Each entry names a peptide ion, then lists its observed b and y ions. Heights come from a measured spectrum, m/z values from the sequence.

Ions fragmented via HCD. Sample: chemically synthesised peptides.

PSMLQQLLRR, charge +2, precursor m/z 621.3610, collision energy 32
175.119|999 y1
1067.603|508 b9
316.133|327 b3
185.092|282 b2
572.835|276 y9++
534.305|176 b9++
529.319|165 y8++
813.505|111 y6
429.217|104 b4
407.256|104 y6++
557.275|83 b5
463.798|82 y7++
685.334|77 b6
685.447|73 y5
1144.662|72 y9

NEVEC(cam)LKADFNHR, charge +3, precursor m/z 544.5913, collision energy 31
694.841|999 y11++
645.306|732 y10++
759.353|578 y6
759.362|578 y12++
580.785|363 y9++
244.093|292 b2
887.448|185 y7
688.316|170 y5
573.289|166 y4
175.119|117 y1
444.228|98 y7++
500.770|82 y8++
343.161|77 b3
426.221|65 y3
1000.532|65 y8
380.180|48 y6++
312.178|42 y2
287.148|40 y4++
1160.563|29 y9
729.328|24 b12++
344.662|9 y5++

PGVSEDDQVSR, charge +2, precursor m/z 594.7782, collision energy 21
935.406|999 y8
254.150|668 b3
155.081|473 b2
604.305|462 y5
489.278|398 y4
585.251|310 b6
719.332|298 y6
1091.496|262 y10
848.374|225 y7
700.278|214 b7
470.225|202 b5
1034.475|188 y9
262.151|175 y2
546.252|173 y10++
341.182|143 b4
927.405|119 b9
175.119|116 y1
361.219|95 y3

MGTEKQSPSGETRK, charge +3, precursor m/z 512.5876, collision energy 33
702.857|999 y13++
677.358|504 y6
774.410|420 y7
590.326|400 y5
387.709|377 y7++
674.347|307 y12++
861.442|210 y8
762.345|185 b7
623.823|181 y11++
559.302|173 y10++
404.262|171 y3
189.069|108 b2
989.501|87 y9
147.113|75 y1
290.117|65 b3
431.225|64 y8++

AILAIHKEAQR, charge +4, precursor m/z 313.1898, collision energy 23
476.770|999 y8++
384.709|615 y6++
441.251|407 y7++
355.877|361 y9+++
533.312|243 y9++
631.352|154 y5
185.128|143 b2
503.257|110 y4
318.182|58 y8+++
374.215|53 y3
316.180|43 y5++
294.503|37 y7+++
768.411|37 y6
393.572|24 y10+++
175.119|24 y1
303.178|13 y2
256.809|13 y6+++
298.213|12 b3
369.250|2 b4
881.495|2 y7

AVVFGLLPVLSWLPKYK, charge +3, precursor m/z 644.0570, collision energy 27
830.995|999 y14++
757.461|968 y13++
615.866|700 y10++
1230.724|684 y10
171.113|670 b2
880.529|579 y15++
270.181|334 b3
672.408|319 y11++
535.324|259 y4
921.519|169 y7
417.250|140 b4
728.950|107 y12++
1034.603|87 y8
587.355|87 b6
648.408|66 y5
834.487|65 y6
1343.809|46 y11
147.113|34 y1
310.176|31 y2
1133.672|23 y9
700.439|22 b7
517.805|21 y8++
474.271|15 b5
438.271|11 y3
461.263|11 y7++
1513.914|11 y13
567.340|7 y9++

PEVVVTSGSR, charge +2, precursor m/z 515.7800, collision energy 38
227.103|999 b2
705.389|512 y7
804.457|500 y8
606.321|424 y6
326.171|360 b3
507.252|337 y5
175.119|297 y1
933.500|281 y9
406.204|74 y4

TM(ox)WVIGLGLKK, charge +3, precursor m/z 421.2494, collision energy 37
249.090|999 b2
445.313|725 y4
435.170|647 b3
615.419|610 y6
275.208|566 y2
728.503|282 y7
147.113|200 y1
534.238|179 b4
558.397|123 y5
388.292|105 y3
827.571|95 y8
223.160|76 y4++
279.702|52 y5++
194.650|27 y3++
308.213|22 y6++
364.755|17 y7++
704.344|14 b6

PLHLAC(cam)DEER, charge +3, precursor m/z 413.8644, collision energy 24
708.262|999 y5
548.231|859 y4
348.203|744 b3
461.287|454 b4
266.666|393 b5++
304.162|363 y2
433.204|355 y3
231.147|330 b4++
532.324|327 b5
175.119|275 y1
571.767|271 y9++
779.299|265 y6
354.634|245 y5++
346.681|145 b6++
892.383|122 y7
211.144|103 b2
515.225|81 y8++
390.153|71 y6++
468.716|65 b8++

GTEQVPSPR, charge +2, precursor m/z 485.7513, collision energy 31
456.257|999 y4
555.325|201 y5
683.383|174 y6
812.426|97 y7
228.632|50 y4++
416.178|43 b4
159.076|43 b2
359.204|39 y3
272.172|38 y2
515.246|27 b5
288.119|20 b3
175.119|18 y1
278.166|2 y5++

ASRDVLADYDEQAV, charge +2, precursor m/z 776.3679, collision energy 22
717.828|999 b13++
682.310|813 b12++
713.394|343 b7
642.357|314 b6
618.281|243 b11++
828.421|228 b8
1235.554|201 b11
189.123|199 y2
991.484|199 b9
1106.511|160 b10
317.182|144 y3
529.273|123 b5
553.759|122 b10++
1363.612|111 b12
724.315|73 y6
910.379|58 y8
839.342|51 y7
561.251|45 y5
446.225|36 y4
118.086|34 y1
1023.463|34 y9
496.246|24 b9++
315.178|21 b3
430.204|21 b4
414.714|11 b8++
1434.650|9 b13
1122.531|8 y10